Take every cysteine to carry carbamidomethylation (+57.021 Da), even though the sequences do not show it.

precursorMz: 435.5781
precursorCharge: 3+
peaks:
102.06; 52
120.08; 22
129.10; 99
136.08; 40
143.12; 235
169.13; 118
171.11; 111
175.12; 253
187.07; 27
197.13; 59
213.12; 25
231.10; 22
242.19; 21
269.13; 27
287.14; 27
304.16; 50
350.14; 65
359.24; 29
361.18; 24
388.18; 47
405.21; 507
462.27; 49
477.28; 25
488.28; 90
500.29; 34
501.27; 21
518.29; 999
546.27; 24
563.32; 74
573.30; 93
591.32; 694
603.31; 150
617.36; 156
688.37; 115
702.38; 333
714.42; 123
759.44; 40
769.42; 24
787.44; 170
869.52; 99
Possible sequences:
* KLYGEPVITER | 0.99
Mods: none | Calculated monoisotopic mass: 1303.7136 Da | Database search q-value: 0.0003 | Neutral mass: 1303.712 Da | Stretches of unproven order: K1-L2, Y3-G4
Fragment assignments: 102.06 = Imm-E, 136.08 = Imm-Y, 169.13 = int. PV-CO, 175.12 = y1+, 187.07 = int. GE, 197.13 = int. PV, 231.10 = int. TE, 242.19 = b2+, 287.14 = y2-NH3+, 304.16 = y2+, 350.14 = int. YGE, 388.18 = y3-NH3+, 405.21 = y3+, 462.27 = b4+, 500.29 = y4-H2O+, 501.27 = y4-NH3+, 518.29 = y4+, 563.32 = a5+, 573.30 = b5-H2O+, 591.32 = b5+, 617.36 = y5+, 688.37 = b6+, 714.42 = y6+, 759.44 = a7+, 787.44 = b7+

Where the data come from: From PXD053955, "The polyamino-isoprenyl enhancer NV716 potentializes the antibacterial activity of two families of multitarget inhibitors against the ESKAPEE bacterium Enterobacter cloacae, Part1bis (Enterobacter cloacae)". The biological material was derived from Enterobacter cloacae. Experimental condition: strain: ATCC 23355; material: cell lysate; extract: streptavidin enrichment of click-labelled proteins. The proteins had been digested by trypsin. Data acquired on Q Exactive Plus. The software merged each recognised isotope cluster into one peak at charge 1.